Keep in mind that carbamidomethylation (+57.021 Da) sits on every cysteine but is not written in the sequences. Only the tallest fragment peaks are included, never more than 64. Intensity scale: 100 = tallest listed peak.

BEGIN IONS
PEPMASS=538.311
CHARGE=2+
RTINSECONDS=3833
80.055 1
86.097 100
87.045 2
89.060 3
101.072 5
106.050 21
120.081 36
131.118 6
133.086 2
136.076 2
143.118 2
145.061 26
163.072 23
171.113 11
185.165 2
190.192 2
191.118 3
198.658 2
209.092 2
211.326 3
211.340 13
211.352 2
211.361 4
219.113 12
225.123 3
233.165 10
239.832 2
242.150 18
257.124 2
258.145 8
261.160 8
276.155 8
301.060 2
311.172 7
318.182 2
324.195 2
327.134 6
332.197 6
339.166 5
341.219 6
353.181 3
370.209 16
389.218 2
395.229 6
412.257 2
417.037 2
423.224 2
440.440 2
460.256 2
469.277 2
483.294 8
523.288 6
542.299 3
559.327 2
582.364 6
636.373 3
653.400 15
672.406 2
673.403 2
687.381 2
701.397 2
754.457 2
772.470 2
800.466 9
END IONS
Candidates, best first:
* LQQLVAFLGS: almost certain
Mods: none
Chemical formula: C50H82N12O14
Calculated mass: 1074.6073 Da
Share of listed intensity explained: 79%
From protein: Anthranilate phosphoribosyltransferase (trpD, P73617)
Position in protein: 339-348
Order not fixed by the main ion series: L1-Q2
Annotated peaks:
| m/z | ion |
|---|---|
| 86.097 | imm(L/I) |
| 101.072 | imm(Q) |
| 106.050 | y1 |
| 120.081 | imm(F) |
| 143.118 | internal VA-CO |
| 145.061 | y2-H2O |
| 163.072 | y2 |
| 171.113 | internal VA |
| 191.118 | internal AF-CO |
| 219.113 | internal AF |
| 225.123 | b2-NH3 |
| 233.165 | internal FL-CO |
| 242.150 | b2 |
| 257.124 | internal QQ |
| 258.145 | y3-H2O |
| 261.160 | internal FL |
| 276.155 | y3 |
| 318.182 | internal VAF |
| 332.197 | internal AFL |
| 341.219 | internal QLV |
| 353.181 | b3-NH3 |
| 370.209 | b3 |
| 389.218 | internal AFLG |
| 412.257 | internal QLVA |
| 423.224 | y4 |
| 469.277 | internal QQLV |
| 483.294 | b4 |
| 582.364 | b5 |
| 636.373 | b6-NH3 |
| 653.400 | b6 |
| 772.470 | a7 |
| 800.466 | b7 |

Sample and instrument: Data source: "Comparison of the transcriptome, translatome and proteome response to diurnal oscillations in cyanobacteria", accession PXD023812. Organism(s): Synechocystis sp. PCC 6803 substr. GT-I. Conditions of this sample: strain: PCC 6803 substrain GT-I; material: cells; medium: BG-11; setting: turbidostat photobioreactor, artificial day-night light regime, 7% CO2. Proteins were subjected to digestion with trypsin. Tandem mass spectra were obtained on Q Exactive HF by means of HCD fragmentation.